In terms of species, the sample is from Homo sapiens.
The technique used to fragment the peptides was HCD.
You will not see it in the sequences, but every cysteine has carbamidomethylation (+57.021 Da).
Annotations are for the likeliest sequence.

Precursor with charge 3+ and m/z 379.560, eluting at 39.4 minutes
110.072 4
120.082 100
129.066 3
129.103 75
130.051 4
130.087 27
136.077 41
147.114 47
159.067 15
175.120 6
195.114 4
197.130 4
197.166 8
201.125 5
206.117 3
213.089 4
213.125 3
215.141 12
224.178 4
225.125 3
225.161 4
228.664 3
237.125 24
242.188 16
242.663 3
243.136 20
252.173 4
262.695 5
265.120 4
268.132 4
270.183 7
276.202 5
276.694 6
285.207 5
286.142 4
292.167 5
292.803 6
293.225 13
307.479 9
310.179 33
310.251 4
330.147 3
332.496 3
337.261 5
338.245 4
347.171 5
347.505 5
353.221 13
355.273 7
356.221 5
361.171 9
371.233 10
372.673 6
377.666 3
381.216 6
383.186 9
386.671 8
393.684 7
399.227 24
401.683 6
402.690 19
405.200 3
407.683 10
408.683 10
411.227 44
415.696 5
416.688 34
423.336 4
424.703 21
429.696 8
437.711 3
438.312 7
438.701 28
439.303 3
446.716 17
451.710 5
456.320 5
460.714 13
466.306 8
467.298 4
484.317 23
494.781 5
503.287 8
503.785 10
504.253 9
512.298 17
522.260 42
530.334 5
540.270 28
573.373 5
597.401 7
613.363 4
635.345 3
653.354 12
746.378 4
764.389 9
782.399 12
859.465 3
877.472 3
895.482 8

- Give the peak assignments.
  129.10 is y1-H2O | 130.09 is y1-NH3 | 136.08 is imm(Y) | 147.11 is y1 | 206.12 is y3++ | 224.18 is b2-H2O | 225.16 is b2-NH3 | 242.19 is b2 | 242.66 is b4++ | 292.17 is y2-H2O | 310.18 is y2 | 337.26 is b3-H2O | 338.25 is b3-NH3 | 353.22 is int KIE-H2O | 355.27 is b3 | 356.22 is int IEL | 371.23 is int KIE | 383.19 is y6-NH3++ | 411.23 is y3 | 456.32 is a4 | 466.31 is b4-H2O | 484.32 is b4 | 503.29 is y8-H2O++ | 503.79 is y8-NH3++ | 512.30 is y8++ | 522.26 is y4-H2O | 540.27 is y4 | 597.40 is b5 | 635.35 is y5-H2O | 653.35 is y5 | 764.39 is y6-H2O | 782.40 is y6 | 877.47 is y7-H2O | 895.48 is y7

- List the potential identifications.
  #1 LKIELETYK 99%

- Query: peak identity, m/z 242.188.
  Identity of m/z 242.188: b2 - the first 2 residues (LK), charge 1+.

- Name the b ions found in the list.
  b2, b3, b4 and b5.

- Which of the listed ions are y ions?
  y1, y2, y3, y4, y5, y6, y7 and y8.

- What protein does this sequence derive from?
  Coiled-coil domain-containing protein 6 (CCDC6, Q16204), residues 73 to 81.